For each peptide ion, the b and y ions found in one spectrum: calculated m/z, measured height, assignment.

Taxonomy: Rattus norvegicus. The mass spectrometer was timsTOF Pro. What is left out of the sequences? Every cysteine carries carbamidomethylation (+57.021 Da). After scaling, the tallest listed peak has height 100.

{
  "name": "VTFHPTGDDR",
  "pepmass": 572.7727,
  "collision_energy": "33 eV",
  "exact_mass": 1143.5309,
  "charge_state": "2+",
  "mz_array": [290.1459, 405.1729, 462.1943, 485.2507, 563.2420, 582.3035, 660.2947, 683.3511, 797.3536, 855.3995, 944.4221, 970.4265, 1045.4697],
  "intensity_array": [14, 5, 4, 11, 11, 8, 100, 3, 20, 10, 4, 6, 4],
  "assignment": ["y2", "y3", "y4", "b4", "y5", "b5", "y6", "b6", "y7", "b8", "y8", "b9", "y9"]
}

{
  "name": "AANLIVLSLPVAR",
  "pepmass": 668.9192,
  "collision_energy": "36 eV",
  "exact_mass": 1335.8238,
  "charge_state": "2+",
  "mz_array": [257.1244, 370.2085, 442.2773, 483.2926, 555.3613, 582.3610, 642.3933, 695.4450, 755.4774, 782.4771, 854.5458, 967.6299, 1080.7140, 1194.7568],
  "intensity_array": [29, 24, 40, 60, 20, 23, 66, 12, 58, 15, 100, 26, 19, 18],
  "assignment": ["b3", "b4", "y4", "b5", "y5", "b6", "y6", "b7", "y7", "b8", "y8", "y9", "y10", "y11"]
}

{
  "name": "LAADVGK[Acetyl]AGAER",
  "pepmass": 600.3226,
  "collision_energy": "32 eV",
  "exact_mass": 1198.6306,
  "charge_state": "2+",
  "mz_array": [256.1656, 304.1616, 371.1925, 375.1987, 432.2201, 470.2609, 503.2572, 527.2824, 673.3628, 697.3879, 730.3842, 768.4250, 825.4465, 829.4526, 896.4836, 944.4796, 1015.5167, 1025.5262, 1086.5538],
  "intensity_array": [20, 14, 58, 21, 25, 22, 34, 12, 26, 28, 100, 5, 11, 50, 14, 33, 43, 10, 29],
  "assignment": ["b3", "y2", "b4", "y3", "y4", "b5", "y5", "b6", "y6", "b7", "y7", "b8", "b9", "y8", "b10", "y9", "y10", "b11", "y11"]
}

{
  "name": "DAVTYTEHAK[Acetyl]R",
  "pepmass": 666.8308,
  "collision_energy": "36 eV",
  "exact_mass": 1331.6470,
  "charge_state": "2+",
  "mz_array": [286.1397, 345.2245, 387.1874, 416.2616, 550.2507, 553.3205, 651.2985, 682.3631, 780.3410, 783.4108, 917.4000, 946.4741, 988.4371, 1047.5217, 1146.5902, 1158.5426, 1217.6273],
  "intensity_array": [26, 13, 33, 32, 11, 62, 23, 42, 10, 100, 13, 70, 9, 61, 17, 5, 9],
  "assignment": ["b3", "y2", "b4", "y3", "b5", "y4", "b6", "y5", "b7", "y6", "b8", "y7", "b9", "y8", "y9", "b10", "y10"]
}

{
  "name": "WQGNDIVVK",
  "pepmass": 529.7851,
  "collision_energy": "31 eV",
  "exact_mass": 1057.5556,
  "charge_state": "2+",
  "mz_array": [246.1812, 315.1452, 345.2496, 458.3337, 601.2365, 687.4036, 744.4250, 872.4836],
  "intensity_array": [46, 71, 50, 55, 60, 30, 100, 35],
  "assignment": ["y2", "b2", "y3", "y4", "b5", "y6", "y7", "y8"]
}

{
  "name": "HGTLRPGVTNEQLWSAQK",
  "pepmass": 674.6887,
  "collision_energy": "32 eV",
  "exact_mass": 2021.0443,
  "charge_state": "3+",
  "mz_array": [296.1353, 581.8018, 619.3198, 645.8311, 729.3728, 732.4039, 818.4631, 914.4892, 919.5108, 938.4766, 942.9999],
  "intensity_array": [21, 63, 34, 100, 23, 16, 22, 37, 22, 62, 89],
  "assignment": ["b3", "b11(2+)", "y5", "b12(2+)", "y13(2+)", "y6", "b8", "y16(2+)", "b9", "b17(2+)", "y17(2+)"]
}

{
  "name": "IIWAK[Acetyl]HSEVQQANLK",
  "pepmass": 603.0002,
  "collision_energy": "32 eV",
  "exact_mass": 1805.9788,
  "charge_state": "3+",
  "mz_array": [227.1754, 374.2398, 445.2769, 553.8033, 573.3355, 577.3016, 654.3973, 662.3544, 697.8730, 701.3940, 717.3804, 790.9126, 791.4563, 800.4625, 847.4547, 929.5051, 1007.5309, 1016.5371, 1106.5994, 1153.5961, 1323.7015, 1394.7386, 1547.7965],
  "intensity_array": [25, 20, 23, 25, 29, 26, 16, 50, 42, 13, 17, 100, 12, 19, 22, 18, 12, 19, 20, 27, 3, 16, 9],
  "assignment": ["b2", "y3", "y4", "b9(2+)", "y5", "y10(2+)", "b5", "y11(2+)", "y12(2+)", "y6", "b12(2+)", "y13(2+)", "b6", "y7", "y14(2+)", "y8", "b8", "y9", "b9", "y10", "y11", "y12", "b13"]
}

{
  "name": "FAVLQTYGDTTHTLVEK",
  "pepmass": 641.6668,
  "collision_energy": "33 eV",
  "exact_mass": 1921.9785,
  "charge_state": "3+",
  "mz_array": [589.3555, 632.3144, 682.8383, 746.8676, 888.4623, 888.9438, 1043.5367, 1100.5582, 1263.6216],
  "intensity_array": [61, 82, 100, 92, 47, 99, 45, 23, 58],
  "assignment": ["y5", "y11(2+)", "y12(2+)", "y13(2+)", "y16(2+)", "b16(2+)", "y9", "y10", "y11"]
}

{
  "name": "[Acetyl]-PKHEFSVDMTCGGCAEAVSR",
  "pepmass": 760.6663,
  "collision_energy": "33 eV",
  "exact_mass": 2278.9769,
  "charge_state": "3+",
  "mz_array": [262.1510, 361.2194, 396.6871, 432.2565, 434.2216, 491.7351, 533.7239, 534.2671, 557.2553, 561.2991, 584.2477, 607.7792, 632.3362, 649.7679, 681.3355, 687.7945, 707.2814, 716.3052, 744.8159, 768.3675, 792.3669, 800.3316, 849.3883, 860.3499, 867.4359, 906.4098, 924.8711, 938.3871, 982.4629, 1009.9239, 1053.4399, 1066.4404, 1113.5034, 1167.4882, 1214.5510, 1374.5817, 1413.5555],
  "intensity_array": [100, 64, 33, 46, 47, 62, 92, 28, 25, 32, 80, 61, 48, 55, 14, 48, 35, 86, 43, 5, 5, 26, 21, 69, 62, 90, 27, 39, 64, 42, 23, 69, 21, 17, 23, 12, 11],
  "assignment": ["y2", "y3", "y7(2+)", "y4", "b7(2+)", "b8(2+)", "y10(2+)", "b4", "b9(2+)", "y5", "y11(2+)", "b10(2+)", "y6", "y12(2+)", "b5", "b11(2+)", "y13(2+)", "b12(2+)", "b13(2+)", "b6", "y7", "y15(2+)", "y8", "b15(2+)", "b7", "y9", "b16(2+)", "y17(2+)", "b8", "b18(2+)", "b19(2+)", "y10", "b9", "y11", "b10", "b11", "y13"]
}

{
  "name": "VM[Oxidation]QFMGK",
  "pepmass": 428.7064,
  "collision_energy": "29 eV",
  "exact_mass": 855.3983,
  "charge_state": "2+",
  "mz_array": [335.1747, 375.1697, 482.2432, 522.2381, 610.3018, 757.3372],
  "intensity_array": [75, 54, 47, 44, 45, 100],
  "assignment": ["y3", "b3", "y4", "b4", "y5", "y6"]
}

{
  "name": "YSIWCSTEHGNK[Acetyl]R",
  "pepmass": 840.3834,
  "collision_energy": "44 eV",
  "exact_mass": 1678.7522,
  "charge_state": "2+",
  "mz_array": [364.1867, 459.2674, 516.2889, 550.2660, 653.3478, 710.2966, 782.3904, 797.3287, 883.4380, 970.4701, 1027.4189, 1130.5007, 1164.4779, 1316.5801, 1429.6641],
  "intensity_array": [58, 89, 52, 100, 57, 94, 43, 61, 59, 76, 41, 87, 10, 57, 59],
  "assignment": ["b3", "y3", "y4", "b4", "y5", "b5", "y6", "b6", "y7", "y8", "b8", "y9", "b9", "y10", "y11"]
}

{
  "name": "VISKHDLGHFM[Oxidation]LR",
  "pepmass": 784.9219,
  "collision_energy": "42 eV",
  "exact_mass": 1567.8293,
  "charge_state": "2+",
  "mz_array": [288.2030, 300.1918, 428.2867, 435.2384, 680.3726, 719.3657, 776.3872, 793.4567, 850.4781, 889.4713, 987.5370, 1004.4982, 1134.6055, 1141.5571, 1269.6521],
  "intensity_array": [76, 100, 55, 60, 90, 77, 52, 57, 35, 53, 21, 59, 39, 36, 32],
  "assignment": ["y2", "b3", "b4", "y3", "b6", "y5", "y6", "b7", "b8", "y7", "b9", "y8", "b10", "y9", "y10"]
}

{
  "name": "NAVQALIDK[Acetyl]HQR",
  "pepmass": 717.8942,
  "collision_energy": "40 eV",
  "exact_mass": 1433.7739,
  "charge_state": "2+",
  "mz_array": [285.1557, 303.1775, 413.2143, 440.2365, 484.2514, 597.3355, 610.3420, 710.4196, 725.3689, 838.4530, 951.5370, 1022.5742, 1132.6110, 1150.6327, 1249.7012],
  "intensity_array": [44, 67, 61, 33, 62, 35, 46, 16, 58, 59, 62, 60, 54, 100, 31],
  "assignment": ["b3", "y2", "b4", "y3", "b5", "b6", "y4", "b7", "y5", "y6", "y7", "y8", "b10", "y9", "y10"]
}

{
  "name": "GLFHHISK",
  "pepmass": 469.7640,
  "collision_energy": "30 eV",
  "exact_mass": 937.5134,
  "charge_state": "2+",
  "mz_array": [234.1448, 347.2289, 455.2401, 484.2878, 592.2991, 621.3467, 705.3831, 768.4152, 792.4152],
  "intensity_array": [68, 94, 31, 76, 100, 99, 45, 28, 45],
  "assignment": ["y2", "y3", "b4", "y4", "b5", "y5", "b6", "y6", "b7"]
}